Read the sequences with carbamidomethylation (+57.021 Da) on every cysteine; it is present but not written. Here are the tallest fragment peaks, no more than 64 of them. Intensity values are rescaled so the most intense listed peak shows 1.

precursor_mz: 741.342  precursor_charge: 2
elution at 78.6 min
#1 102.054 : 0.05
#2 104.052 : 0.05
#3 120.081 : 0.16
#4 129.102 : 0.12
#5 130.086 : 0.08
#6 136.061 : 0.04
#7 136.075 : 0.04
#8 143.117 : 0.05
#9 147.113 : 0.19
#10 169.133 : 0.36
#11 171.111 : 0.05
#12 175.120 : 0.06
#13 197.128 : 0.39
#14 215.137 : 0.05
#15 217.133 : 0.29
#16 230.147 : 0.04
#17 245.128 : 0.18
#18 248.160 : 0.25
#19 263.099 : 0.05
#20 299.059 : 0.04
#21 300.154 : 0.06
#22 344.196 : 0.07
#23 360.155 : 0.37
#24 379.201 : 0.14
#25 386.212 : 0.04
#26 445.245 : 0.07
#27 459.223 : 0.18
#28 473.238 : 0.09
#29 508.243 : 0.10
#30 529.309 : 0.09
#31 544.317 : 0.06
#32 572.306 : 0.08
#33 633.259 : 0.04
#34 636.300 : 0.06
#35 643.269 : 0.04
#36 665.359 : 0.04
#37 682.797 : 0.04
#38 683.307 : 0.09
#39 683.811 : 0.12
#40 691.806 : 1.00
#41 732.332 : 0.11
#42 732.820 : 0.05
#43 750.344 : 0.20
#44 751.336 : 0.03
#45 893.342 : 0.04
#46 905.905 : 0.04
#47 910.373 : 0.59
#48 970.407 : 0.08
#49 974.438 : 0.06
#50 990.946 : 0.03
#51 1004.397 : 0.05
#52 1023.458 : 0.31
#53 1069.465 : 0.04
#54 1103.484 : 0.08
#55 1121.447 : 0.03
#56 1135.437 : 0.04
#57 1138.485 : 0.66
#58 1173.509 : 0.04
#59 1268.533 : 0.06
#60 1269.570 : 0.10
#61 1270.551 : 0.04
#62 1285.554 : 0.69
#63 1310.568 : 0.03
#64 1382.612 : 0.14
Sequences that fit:
* VPFDICNQEMTK - 0.99
Explained intensity: 82% | Measured neutral mass: 1480.669 Da
Labelled peaks: 102.054 [imm(E)] | 104.052 [imm(M)] | 120.081 [imm(F)] | 129.102 [y1-H2O] | 130.086 [y1-NH3] | 147.113 [y1] | 169.133 [a2] | 197.128 [b2] | 217.133 [internal PF-CO] | 230.147 [y2-H2O] | 245.128 [internal PF] | 248.160 [y2] | 344.196 [b3] | 360.155 [internal PFD] | 379.201 [y3] | 459.223 [b4] | 473.238 [internal PFDI] | 508.243 [y4] | 572.306 [b5] | 636.300 [y5] | 682.797 [y11-H2O²⁺] | 691.806 [y11²⁺] | 732.332 [b6] | 732.820 [parent-NH3²⁺] | 750.344 [y6] | 893.342 [y7-NH3] | 910.373 [y7] | 974.438 [b8] | 1023.458 [y8] | 1103.484 [b9] | 1138.485 [y9] | 1268.533 [y10-NH3] | 1285.554 [y10] | 1382.612 [y11]

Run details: Cleaved with trypsin. Spectra from Orbitrap Exploris 480, fragmentation method HCD.